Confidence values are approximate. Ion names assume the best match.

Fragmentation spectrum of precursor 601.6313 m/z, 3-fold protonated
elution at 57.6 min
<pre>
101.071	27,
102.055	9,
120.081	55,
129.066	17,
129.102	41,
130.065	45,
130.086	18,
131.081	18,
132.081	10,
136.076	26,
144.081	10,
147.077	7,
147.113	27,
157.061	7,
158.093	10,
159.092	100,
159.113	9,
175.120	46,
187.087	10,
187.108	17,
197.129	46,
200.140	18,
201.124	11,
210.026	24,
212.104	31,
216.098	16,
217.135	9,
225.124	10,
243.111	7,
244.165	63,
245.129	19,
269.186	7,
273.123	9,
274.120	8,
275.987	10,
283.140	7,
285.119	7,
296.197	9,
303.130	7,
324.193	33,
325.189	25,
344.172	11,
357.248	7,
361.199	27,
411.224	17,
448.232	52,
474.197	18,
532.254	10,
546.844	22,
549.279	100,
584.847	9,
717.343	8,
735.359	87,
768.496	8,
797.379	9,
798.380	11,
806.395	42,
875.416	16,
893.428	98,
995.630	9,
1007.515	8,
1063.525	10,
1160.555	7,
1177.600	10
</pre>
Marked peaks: {"175.120": "y1 +R", "361.199": "y2 +W", "448.232": "y3 +S", "549.279": "y4 +T", "735.359": "y5 +W", "806.395": "y6 +A", "893.428": "y7 +S", "1063.525": "y9 +GL", "225.124": "b2 +[Gln->pyro-Glu]-QI", "324.193": "b3 +V", "411.224": "b4 +S", "797.379": "b8", "158.093": "y1-NH3", "344.172": "y2-NH3", "532.254": "y4-NH3", "717.343": "y5-H2O", "875.416": "y7-H2O", "1160.555": "y10-NH3", "197.129": "a2", "296.197": "a3", "159.113": "int. VS-CO", "187.108": "int. VS", "201.124": "int. LS", "216.098": "int. SQ", "243.111": "int. QN", "274.120": "int. SW", "285.119": "int. SSQ-H2O", "303.130": "int. SSQ", "101.071": "immonium Q", "159.092": "immonium W"}
Suggested sequence: [Gln->pyro-Glu]-QIVSSQNGLSAWTSWR
Posterior probability: 99%
Runners-up: none found
Molecular formula: C80H119N23O25
Intensity explained: 58%
Cleavages seen: 12 of 15
Protein: Sperm acrosome-associated protein 5 (SPACA5, Q96QH8)
Species: Homo sapiens
Precursor neutral mass: 1801.872 Da

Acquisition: Derived from Homo sapiens. Sample conditions: material: ejaculated spermatozoa. The peptides come from proteins digested with trypsin. Spectra were acquired by HCD fragmentation.